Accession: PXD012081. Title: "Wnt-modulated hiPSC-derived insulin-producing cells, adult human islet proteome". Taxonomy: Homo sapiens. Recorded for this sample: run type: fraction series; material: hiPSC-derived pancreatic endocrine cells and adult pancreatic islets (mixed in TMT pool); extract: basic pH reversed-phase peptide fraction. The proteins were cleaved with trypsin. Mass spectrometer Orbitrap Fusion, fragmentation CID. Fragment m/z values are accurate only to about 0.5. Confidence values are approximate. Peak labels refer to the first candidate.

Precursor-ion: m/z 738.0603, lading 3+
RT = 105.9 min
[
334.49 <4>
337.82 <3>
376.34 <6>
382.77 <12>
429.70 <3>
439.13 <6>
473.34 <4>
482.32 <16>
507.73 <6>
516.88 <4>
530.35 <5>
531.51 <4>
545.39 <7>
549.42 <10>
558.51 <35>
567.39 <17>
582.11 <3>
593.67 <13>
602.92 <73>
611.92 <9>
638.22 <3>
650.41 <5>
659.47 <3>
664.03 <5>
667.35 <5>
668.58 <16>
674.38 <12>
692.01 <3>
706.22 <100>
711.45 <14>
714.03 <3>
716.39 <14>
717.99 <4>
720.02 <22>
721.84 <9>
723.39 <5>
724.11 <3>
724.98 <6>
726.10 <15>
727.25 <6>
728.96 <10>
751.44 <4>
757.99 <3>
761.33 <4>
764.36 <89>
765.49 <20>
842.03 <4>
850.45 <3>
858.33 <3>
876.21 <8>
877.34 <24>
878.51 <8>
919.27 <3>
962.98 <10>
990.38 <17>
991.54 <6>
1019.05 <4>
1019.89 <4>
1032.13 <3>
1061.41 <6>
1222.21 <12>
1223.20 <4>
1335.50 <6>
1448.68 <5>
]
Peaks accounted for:
ion	m/z
y6++	382.77
b7++	482.32
b9-H2O++	567.39
b10-H2O++	602.92
b10++	611.92
y5	667.35
y12++ or b11++	668.58
b4	674.38
b12++	724.98
y13++	726.10
y6	764.36
y6 M+1	765.49
b14++	842.03
b6	876.21
y7	877.34
y7 M+1	878.51
b16++	962.98
y8	990.38
y8 M+1	991.54
y9	1061.41
b10	1222.21
b10 M+1	1223.20
b11	1335.50
b12	1448.68
Proposed peptides:
* [TMT6plex]-DSLESDSSTAIIPHELIR (confidence 99%)
Theoretical neutral mass: 2211.1586 Da
Precursor error: +0.2 ppm
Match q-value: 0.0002
Residues whose order the peaks leave open: D1-E4, S8-T9, E15-L16, I17-R18